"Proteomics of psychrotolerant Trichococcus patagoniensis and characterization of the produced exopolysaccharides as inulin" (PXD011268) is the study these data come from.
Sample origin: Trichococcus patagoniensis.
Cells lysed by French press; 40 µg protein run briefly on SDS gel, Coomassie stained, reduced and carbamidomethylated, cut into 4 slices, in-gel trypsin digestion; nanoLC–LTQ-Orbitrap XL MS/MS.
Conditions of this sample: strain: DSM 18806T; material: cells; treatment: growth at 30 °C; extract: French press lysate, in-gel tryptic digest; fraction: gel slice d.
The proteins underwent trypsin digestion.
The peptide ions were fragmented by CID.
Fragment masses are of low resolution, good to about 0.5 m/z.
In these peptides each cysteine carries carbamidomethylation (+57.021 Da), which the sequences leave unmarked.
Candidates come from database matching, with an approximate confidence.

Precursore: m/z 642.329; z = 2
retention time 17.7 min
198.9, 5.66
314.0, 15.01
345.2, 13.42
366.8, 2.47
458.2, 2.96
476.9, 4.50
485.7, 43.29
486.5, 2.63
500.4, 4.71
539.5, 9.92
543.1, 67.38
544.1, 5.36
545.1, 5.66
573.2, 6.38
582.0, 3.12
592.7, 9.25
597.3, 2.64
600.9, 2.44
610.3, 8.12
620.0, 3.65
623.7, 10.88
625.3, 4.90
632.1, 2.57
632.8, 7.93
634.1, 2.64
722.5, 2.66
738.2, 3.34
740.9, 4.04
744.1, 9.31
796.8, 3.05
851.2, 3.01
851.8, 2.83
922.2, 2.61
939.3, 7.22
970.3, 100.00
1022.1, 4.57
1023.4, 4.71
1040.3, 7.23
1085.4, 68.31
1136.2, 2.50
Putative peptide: VVDPEGNDITPK (secure)
Mods: none
Molecular formula: C55H90N14O21
Monoisotopic mass: 1282.6405 Da
Share of listed intensity explained: 77%
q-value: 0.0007
Protein match: UPF0291 protein C8U37_12911 (C8U37_12911, A0A2T5I954)
Protein's organism: Trichococcus patagoniensis
Ion assignments:
198.9 b2
314.0 b3
345.2 y3
458.2 y4
485.7 y9^2
543.1 y10^2
573.2 y5
592.7 y11^2
597.3 b6
744.1 y7
922.2 b9-NH3
939.3 b9
970.3 y9
1023.4 b10-NH3
1040.3 b10
1085.4 y10